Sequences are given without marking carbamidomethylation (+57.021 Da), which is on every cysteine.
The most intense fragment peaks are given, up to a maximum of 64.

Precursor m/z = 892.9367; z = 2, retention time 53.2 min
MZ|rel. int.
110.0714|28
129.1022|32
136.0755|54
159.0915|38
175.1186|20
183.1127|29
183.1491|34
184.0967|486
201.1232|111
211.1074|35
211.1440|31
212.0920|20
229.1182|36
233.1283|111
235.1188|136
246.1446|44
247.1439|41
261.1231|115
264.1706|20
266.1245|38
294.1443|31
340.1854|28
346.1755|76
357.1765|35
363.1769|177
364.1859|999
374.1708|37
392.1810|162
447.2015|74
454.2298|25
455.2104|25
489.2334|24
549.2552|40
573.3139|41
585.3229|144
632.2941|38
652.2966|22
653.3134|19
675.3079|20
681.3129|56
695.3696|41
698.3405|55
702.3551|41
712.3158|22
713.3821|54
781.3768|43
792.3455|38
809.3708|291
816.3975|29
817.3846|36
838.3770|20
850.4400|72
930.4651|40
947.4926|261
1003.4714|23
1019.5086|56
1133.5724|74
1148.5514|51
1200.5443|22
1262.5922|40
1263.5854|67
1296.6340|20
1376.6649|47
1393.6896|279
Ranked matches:
- K(+100.02)YPYWPHQPIENL (90%)
Monoisotopic mass: 1783.8570 Da; Precursor error: +1.1 ppm; Explained intensity: 74%; Bond coverage: 8 of 12; Species: Homo sapiens; Neutral mass: 1783.859 Da; Stretches of unproven order: K1-Y2, P9-E11, N12-L13
Annotation: 364.19 = a_2+, 809.37 = internal-PYWPHQ, 1393.69 = y_11+, 947.49 = y_8+, 363.18 = internal-PHQ, 392.18 = b_2+, 585.32 = y_5+, 235.12 = internal-PH, 261.12 = internal-YP, 201.12 = a_1+, 233.13 = internal-YP-CO, 1133.57 = y_9+, 447.20 = internal-PYW, 850.44 = y_7+, 681.31 = internal-PYWPH, 713.38 = y_6+, 136.08 = immonium Y, 1376.66 = y_11-NH3+, 246.14 = y_2+, 573.31 = internal-PHQPI, 695.37 = y_6-H2O+, 702.36 = internal-PHQPIE, 930.47 = y_8-NH3+, 549.26 = internal-WPHQ, 159.09 = immonium W, 266.12 = internal-HQ, 374.17 = b_2-H2O+, 229.12 = y_2-NH3+, 357.18 = y_3-H2O+, 183.15 = internal-PI-CO, 211.14 = internal-PI, 340.19 = internal-PIE, 110.07 = immonium H, 454.23 = internal-PIEN, 489.23 = b_3+, 1200.54 = b_8+, 652.30 = b_4+, 1296.63 = y_10+, 838.38 = b_5+

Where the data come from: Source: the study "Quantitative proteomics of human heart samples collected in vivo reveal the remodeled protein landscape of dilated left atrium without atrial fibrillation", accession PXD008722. Source species: Homo sapiens. The sample: material: right atrium biopsy; clinical group: mitral valve regurgitation; fraction: 3. Digestion protease: trypsin. Instrument and fragmentation method: Q Exactive, HCD.